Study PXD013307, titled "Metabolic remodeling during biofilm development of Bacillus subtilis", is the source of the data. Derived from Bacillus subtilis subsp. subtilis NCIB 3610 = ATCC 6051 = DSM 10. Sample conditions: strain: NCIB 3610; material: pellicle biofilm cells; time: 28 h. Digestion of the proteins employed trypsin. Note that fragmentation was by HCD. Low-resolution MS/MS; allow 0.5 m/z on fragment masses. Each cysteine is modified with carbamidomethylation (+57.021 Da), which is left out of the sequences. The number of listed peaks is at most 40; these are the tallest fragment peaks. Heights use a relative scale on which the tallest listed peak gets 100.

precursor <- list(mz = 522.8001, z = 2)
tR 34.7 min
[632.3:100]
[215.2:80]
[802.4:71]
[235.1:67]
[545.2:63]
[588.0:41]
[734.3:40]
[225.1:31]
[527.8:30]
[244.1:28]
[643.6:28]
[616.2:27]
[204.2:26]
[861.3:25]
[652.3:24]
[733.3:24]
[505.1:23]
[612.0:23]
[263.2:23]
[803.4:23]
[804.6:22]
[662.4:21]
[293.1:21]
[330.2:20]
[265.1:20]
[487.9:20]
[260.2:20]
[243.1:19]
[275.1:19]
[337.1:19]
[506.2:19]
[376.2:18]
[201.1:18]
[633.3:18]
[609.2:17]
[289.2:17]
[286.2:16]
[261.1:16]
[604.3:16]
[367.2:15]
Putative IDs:
#1 ELGLSPSTIK, fairly confident
PTMs: none
Elemental formula: C46H81N11O16
Theoretical neutral mass: 1043.5863 Da
Mass error: -0.6 ppm
Matched intensity: 36%
Protein: HTH DNA-binding protein (zpcW, S5DQ32)
Residues whose order the peaks leave open: E1-L2, G3-L4, P6-T8, I9-K10
Fragment annotation:
| m/z | ion |
|---|---|
| 215.2 | a2 |
| 225.1 | b2-H2O |
| 243.1 | b2 |
| 260.2 | y2 |
| 545.2 | y5 |
| 632.3 | y6 |
| 633.3 | y6 13C |
| 802.4 | y8 |
| 803.4 | y8 13C |